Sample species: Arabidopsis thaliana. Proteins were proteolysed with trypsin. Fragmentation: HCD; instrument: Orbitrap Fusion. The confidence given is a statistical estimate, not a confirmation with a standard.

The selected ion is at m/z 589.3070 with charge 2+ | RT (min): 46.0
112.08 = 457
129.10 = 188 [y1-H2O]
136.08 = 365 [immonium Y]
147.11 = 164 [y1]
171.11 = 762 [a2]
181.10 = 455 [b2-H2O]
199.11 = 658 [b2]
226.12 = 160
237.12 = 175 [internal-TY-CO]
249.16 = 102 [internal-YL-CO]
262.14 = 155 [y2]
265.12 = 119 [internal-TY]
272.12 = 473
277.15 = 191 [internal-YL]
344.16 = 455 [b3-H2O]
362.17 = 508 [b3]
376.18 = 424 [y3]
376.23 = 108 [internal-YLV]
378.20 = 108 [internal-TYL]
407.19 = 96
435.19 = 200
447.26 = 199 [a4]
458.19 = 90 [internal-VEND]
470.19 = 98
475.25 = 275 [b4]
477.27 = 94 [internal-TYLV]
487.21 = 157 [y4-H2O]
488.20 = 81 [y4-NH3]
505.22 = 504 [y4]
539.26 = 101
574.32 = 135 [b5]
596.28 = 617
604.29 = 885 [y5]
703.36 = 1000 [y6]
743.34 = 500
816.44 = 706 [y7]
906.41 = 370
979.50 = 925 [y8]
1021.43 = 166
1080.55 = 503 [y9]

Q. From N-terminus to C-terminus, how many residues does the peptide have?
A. Its length is 10 residues.

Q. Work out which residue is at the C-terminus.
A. Lysine, symbol K.

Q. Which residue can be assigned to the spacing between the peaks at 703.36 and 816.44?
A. Observed difference: 113.08. Matching residue: leucine or isoleucine (L/I). Residue mass: 113.08.

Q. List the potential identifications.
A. PTYLVVENDK (99%)

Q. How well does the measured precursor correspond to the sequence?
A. The error is -2.7 ppm relative to the theoretical m/z of 589.3086.

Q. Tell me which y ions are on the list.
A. y1, y2, y3, y4, y5, y6, y7, y8 and y9.

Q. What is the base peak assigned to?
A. Identity of m/z 703.36: y6 - the last 6 residues (VVENDK), charge 1+.

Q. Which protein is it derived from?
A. Cytochrome b6-f complex iron-sulfur subunit, chloroplastic (petC, Q9ZR03), residues 137 to 146 (other genes whose proteins hold it: 1).